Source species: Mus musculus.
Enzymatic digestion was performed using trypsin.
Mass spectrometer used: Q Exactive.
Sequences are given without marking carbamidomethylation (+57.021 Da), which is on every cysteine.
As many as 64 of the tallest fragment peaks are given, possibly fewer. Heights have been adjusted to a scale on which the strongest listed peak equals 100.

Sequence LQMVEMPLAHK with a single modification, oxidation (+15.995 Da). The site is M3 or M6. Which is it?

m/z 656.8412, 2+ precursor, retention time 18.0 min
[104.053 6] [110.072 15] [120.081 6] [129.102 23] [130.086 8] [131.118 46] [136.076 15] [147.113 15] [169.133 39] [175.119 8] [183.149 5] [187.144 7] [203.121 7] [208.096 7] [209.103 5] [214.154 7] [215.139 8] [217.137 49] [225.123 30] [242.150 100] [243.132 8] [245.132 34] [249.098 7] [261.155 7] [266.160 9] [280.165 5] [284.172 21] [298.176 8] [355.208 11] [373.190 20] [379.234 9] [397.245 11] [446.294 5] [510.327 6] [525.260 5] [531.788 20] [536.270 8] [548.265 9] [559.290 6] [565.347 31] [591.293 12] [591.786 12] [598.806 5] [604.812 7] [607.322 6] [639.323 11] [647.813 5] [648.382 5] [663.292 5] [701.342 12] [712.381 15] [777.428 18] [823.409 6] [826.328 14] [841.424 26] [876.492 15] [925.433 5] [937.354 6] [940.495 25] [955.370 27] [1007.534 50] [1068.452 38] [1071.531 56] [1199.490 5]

The modification is assigned to M6: LQMVEM(ox)PLAHK. M6 accounts for b3 at 373.190, y7 at 841.424 and y8 at 940.495, which M3 cannot do.

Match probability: 0.99
Ion assignments:
| m/z | ion |
|---|---|
| 242.150 | b2 |
| 1071.531 | y9 |
| 1007.534 | y9-CH4SO |
| 565.347 | y5 |
| 225.123 | b2-NH3 |
| 841.424 | y7 |
| 940.495 | y8 |
| 129.102 | y1-H2O |
| 284.172 | y2 |
| 373.190 | b3 |
| 777.428 | y7-CH4SO |
| 876.492 | y8-CH4SO |
| 712.381 | y6 |
| 147.113 | y1 |
| 110.072 | imm(H) |
| 591.786 | y10-NH3++ |
| 591.293 | y10-H2O++ |
| 355.208 | y3 |
| 266.160 | y2-H2O |
| 536.270 | y9++ |
| 130.086 | y1-NH3 |
| 214.154 | a2 |
| 823.409 | y7-H2O |
| 104.053 | imm(M) |
| 648.382 | y6-CH4SO |
| 209.103 | AH internal |